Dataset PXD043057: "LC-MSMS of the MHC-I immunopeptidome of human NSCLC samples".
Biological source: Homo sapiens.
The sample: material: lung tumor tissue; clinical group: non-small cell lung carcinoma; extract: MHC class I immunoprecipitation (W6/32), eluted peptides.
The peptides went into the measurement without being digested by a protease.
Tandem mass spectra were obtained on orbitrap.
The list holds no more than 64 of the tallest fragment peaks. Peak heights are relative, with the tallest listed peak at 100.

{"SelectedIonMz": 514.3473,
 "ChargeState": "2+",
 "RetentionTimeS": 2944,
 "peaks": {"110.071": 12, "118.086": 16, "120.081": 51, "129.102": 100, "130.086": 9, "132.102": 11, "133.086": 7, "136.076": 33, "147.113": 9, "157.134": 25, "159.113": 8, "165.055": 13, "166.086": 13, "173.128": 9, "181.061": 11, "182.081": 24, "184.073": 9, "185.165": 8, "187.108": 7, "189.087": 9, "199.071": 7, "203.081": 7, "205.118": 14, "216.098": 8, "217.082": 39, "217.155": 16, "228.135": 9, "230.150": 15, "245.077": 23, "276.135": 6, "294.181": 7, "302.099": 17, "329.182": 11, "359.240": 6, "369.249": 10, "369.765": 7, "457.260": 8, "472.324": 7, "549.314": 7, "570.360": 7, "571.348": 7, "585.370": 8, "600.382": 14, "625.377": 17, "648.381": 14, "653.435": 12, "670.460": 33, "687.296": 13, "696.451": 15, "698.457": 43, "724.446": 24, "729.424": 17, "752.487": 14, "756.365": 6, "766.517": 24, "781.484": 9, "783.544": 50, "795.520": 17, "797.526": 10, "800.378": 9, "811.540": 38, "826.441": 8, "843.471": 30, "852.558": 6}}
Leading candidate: KLKSQLLVV
Assignment confidence: 90%
Mods: none | Formula: C48H90N12O12 | Monoisotopic mass: 1026.6801 Da | Matched intensity: 19% | Backbone bonds with an ion: 4 of 8 | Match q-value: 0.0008 | Protein's organism: Homo sapiens
Fragment ions: 118.086 (y1); 217.155 (y2); 585.370 (b5); 670.460 (a6); 698.457 (b6); 783.544 (a7); 811.540 (b7)
Probable second peptide in the scan: ALNEQIARL [z=2] - 132.102 (y1); 359.240 (y3); 472.324 (y4); 600.382 (y5); 729.424 (y6); 843.471 (y7)